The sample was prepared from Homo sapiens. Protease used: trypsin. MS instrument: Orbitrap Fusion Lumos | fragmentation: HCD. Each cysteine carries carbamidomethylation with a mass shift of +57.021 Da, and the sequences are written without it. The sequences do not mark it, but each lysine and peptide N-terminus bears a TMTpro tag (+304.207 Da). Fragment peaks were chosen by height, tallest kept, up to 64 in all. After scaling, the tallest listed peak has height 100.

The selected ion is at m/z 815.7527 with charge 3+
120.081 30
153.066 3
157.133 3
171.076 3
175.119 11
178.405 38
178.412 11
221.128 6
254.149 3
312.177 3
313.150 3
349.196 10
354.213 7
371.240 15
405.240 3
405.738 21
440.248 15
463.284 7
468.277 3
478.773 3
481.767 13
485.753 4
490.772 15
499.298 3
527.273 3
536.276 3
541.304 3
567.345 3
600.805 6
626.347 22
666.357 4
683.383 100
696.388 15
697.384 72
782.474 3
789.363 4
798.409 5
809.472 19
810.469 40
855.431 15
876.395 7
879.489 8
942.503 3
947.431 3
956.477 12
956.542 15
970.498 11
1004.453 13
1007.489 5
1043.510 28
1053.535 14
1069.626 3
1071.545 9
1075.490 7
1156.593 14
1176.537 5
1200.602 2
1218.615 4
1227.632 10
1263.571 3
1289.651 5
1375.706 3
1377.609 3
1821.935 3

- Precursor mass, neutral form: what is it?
  2444.236 Da, where the mass equals 3 times (m/z − 1.00728).

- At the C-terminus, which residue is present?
  Residue: arginine (R).

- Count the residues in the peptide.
  It has 20 residues.

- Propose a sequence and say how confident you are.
  SAYALCTFALSTGDPSQPVR
Probability: 99%

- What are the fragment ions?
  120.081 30 imm F
153.066 3 n/a
157.133 3 n/a
171.076 3 n/a
175.119 11 y1+
178.405 38 n/a
178.412 11 n/a
221.128 6 n/a
254.149 3 n/a
312.177 3 n/a
313.150 3 internal PSQ
349.196 10 n/a
354.213 7 y3-NH3+
371.240 15 y3+
405.240 3 n/a
405.738 21 n/a
440.248 15 n/a
463.284 7 b2+
468.277 3 n/a
478.773 3 n/a
481.767 13 n/a
485.753 4 n/a
490.772 15 n/a
499.298 3 y4+
527.273 3 n/a
536.276 3 n/a
541.304 3 n/a
567.345 3 n/a
600.805 6 n/a
626.347 22 b3+
666.357 4 y6-NH3+
683.383 100 y6+
696.388 15 n/a
697.384 72 b4+
782.474 3 a5+
789.363 4 n/a
798.409 5 y7+
809.472 19 n/a
810.469 40 b5+
855.431 15 y8+
876.395 7 n/a
879.489 8 n/a
942.503 3 a6+
947.431 3 n/a
956.477 12 y9+
956.542 15 n/a
970.498 11 b6+
1004.453 13 n/a
1007.489 5 n/a
1043.510 28 y10+
1053.535 14 b7-H2O+
1069.626 3 n/a
1071.545 9 b7+
1075.490 7 n/a
1156.593 14 y11+
1176.537 5 n/a
1200.602 2 b8-H2O+
1218.615 4 b8+
1227.632 10 y12+
1263.571 3 n/a
1289.651 5 b9+
1375.706 3 n/a
1377.609 3 n/a
1821.935 3 n/a
Further peaks fit a co-eluting peptide: YVELFLNSTAGASGGAYEHR (3+, m/z 816.09): y2+ 312.177, b2+ 567.345, b3+ 696.388, y7+ 789.363, b4+ 809.472, y8+ 876.395, y9+ 947.431, b5+ 956.542, y10+ 1004.453, b6+ 1069.626, y11+ 1075.490, y12+ 1176.537, y13+ 1263.571, y14+ 1377.609